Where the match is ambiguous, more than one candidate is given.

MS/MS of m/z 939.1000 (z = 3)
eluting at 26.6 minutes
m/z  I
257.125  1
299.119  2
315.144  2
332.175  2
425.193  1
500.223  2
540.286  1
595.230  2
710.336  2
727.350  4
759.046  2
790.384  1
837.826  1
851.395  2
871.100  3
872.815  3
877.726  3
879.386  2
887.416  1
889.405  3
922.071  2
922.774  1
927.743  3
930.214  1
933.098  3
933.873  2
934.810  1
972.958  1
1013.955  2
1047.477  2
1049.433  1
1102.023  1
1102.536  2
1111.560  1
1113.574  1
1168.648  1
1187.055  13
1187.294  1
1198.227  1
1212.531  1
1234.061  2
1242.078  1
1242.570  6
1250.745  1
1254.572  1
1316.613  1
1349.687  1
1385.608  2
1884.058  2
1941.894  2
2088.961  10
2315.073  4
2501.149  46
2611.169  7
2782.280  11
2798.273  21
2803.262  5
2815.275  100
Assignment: no reliable match

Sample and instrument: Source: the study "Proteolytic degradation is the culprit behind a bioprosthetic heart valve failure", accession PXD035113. Source organism: Homo sapiens. The protease used was trypsin. The instrument was maXis.